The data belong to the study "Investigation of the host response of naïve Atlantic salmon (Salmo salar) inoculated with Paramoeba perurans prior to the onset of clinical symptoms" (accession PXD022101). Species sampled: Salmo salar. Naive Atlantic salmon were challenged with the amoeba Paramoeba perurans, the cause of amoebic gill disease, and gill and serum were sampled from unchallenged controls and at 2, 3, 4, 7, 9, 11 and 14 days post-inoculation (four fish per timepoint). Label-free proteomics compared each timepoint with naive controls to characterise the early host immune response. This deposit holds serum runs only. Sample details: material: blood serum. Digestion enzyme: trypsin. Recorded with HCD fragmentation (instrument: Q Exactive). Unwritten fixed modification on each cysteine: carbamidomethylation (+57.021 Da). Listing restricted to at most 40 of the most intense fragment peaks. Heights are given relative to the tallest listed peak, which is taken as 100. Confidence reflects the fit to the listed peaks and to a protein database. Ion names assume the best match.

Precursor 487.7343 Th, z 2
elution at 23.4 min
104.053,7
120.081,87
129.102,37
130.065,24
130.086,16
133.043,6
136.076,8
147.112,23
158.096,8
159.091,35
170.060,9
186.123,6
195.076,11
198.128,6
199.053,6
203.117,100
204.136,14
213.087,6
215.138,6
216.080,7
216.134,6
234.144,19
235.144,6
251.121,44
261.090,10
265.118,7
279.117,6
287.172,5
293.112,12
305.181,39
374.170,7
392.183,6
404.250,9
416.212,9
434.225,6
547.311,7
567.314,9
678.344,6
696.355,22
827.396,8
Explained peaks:
ion	m/z
Imm-M	104.053
Imm-F	120.081
y1-H2O	129.102
y1-NH3	130.086
Imm-Y	136.076
y1	147.112
y2-H2O	216.134
y2	234.144
a2	251.121
int ME	261.090
int EY-CO	265.118
b2	279.117
y3-H2O	287.172
int EY	293.112
y3	305.181
int EYV-H2O	374.170
int EYV	392.183
y4	404.250
y5	567.314
y6-H2O	678.344
y6	696.355
y7	827.396
Best match: FMEYVASK
Conf.: 0.99
Molecular formula: C45H67N9O13S; Calculated mass: 973.4579 Da; Error: -4.0 ppm; Share of listed intensity explained: 59%; Cleavages seen: 7 of 7; Source protein: Alpha-1,4 glucan phosphorylase (pygma, A0A1S3L2W8); Position in protein: 411-418; Protein's organism: Salmo salar; Observed mass: 973.454 Da; Residues the ladder does not order: none